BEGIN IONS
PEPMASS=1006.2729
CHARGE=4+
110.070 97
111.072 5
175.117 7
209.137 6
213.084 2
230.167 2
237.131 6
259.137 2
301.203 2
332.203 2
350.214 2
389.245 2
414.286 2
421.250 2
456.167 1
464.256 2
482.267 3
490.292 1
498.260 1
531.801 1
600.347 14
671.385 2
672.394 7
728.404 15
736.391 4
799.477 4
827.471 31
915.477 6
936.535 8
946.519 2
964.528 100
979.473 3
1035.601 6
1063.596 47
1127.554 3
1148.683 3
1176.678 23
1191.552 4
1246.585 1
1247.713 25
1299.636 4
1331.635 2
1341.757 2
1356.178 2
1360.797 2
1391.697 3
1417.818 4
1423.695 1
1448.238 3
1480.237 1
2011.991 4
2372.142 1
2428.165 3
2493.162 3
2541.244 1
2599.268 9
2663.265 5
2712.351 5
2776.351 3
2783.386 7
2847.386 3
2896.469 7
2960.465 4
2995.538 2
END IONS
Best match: (tmt)-ALADAGVHVIAIGLGSEASRPELSVSTPDAGDVM(ox)TLTR
Assignment confidence: high
PTMs: a TMT 6/10/11-plex tag on the N-terminus and oxidation on M34; Precursor mass error: -9.1 ppm; Intensity explained: 88%; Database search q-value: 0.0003; Taxon: Nematostella vectensis; Observed mass: 4021.062 Da
Assignments: 110.07 immonium H; 111.07 immonium H iso1; 175.12 y1; 209.14 VH-28 internal; 213.08 PD internal; 230.17 intact tag; 237.13 VH internal; 259.14 y2-17; 301.20 b1; 350.21 HVI internal; 389.25 y3; 414.29 b2; 421.25 HVIA internal; 456.17 PDAGD internal; 490.29 y4; 600.35 b4; 671.39 b5; 672.39 y6-64; 728.40 b6; 736.39 y6; 799.48 a7; 827.47 b7; 915.48 y9-64; 936.54 a8; 946.52 b8-18; 964.53 b8; 979.47 y9; 1035.60 a9; 1063.60 b9; 1127.55 y11-64; 1148.68 a10; 1176.68 b10; 1191.55 y11; 1246.59 y24^2; 1247.71 b11; 1299.64 y26-64^2; 1331.64 y26^2; 1360.80 b12; 1391.70 y28-64^2; 1417.82 b13; 1423.70 y28^2; 1448.24 y29-64^2; 1480.24 y29^2; 2428.17 y24-64; 2541.24 y25-64

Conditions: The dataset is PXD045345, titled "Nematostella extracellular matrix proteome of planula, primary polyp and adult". The material is from Nematostella vectensis. Experimental condition: material: decellularized mesoglea (extracellular matrix). enzyme=trypsin. These spectra were measured on Q Exactive.